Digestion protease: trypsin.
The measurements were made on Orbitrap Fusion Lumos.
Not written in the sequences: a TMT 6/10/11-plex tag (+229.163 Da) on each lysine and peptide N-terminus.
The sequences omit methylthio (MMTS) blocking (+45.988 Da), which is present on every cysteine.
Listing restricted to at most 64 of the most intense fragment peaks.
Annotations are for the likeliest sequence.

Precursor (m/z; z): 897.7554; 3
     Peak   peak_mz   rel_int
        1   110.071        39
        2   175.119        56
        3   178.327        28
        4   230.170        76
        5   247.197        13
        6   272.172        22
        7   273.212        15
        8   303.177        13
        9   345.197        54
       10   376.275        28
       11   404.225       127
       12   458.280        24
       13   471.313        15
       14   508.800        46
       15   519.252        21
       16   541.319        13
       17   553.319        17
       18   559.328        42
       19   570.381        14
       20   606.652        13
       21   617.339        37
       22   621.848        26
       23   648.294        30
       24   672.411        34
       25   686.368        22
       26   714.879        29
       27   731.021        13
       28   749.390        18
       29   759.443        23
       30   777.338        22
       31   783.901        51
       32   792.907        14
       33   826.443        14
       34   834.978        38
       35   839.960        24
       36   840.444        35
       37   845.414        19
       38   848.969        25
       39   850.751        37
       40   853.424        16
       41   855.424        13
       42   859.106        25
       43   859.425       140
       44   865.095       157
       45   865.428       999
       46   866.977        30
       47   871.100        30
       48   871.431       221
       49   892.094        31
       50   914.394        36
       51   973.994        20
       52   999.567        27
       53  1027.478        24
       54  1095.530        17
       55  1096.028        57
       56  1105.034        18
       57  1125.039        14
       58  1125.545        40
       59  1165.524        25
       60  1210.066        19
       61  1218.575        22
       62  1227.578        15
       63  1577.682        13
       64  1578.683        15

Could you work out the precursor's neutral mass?
The neutral mass is 2690.244 Da, from (m/z − 1.00728) × 3.

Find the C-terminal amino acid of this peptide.
That is arginine (R).

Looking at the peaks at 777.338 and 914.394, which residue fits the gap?
The residue matching the gap of 137.056 is histidine (H), residue mass 137.059.

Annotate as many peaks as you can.
175.12: y1, 303.18: y2, 404.23: y3, 519.25: y4, 648.29: y5, 777.34: y6, 914.39: y7, 1027.48: y8, 345.20: b1, 458.28: b2, 559.33: b3, 672.41: b4, 759.44: b5, 508.80: b7²⁺, 621.85: b9²⁺, 686.37: b10²⁺, 714.88: b11²⁺, 1165.52: y20-NH3²⁺, 541.32: b3-H2O, 999.57: b7-NH3, 110.07: Imm-H, 230.17: cleaved tag

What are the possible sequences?
DLTLSTRPEEGCSLHEEDTQR
Probability correct: 99%

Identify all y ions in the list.
y1, y2, y3, y4, y5, y6, y7 and y8.

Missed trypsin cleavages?
None.

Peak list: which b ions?
b1, b2, b3, b4, b5, b7, b9, b10 and b11.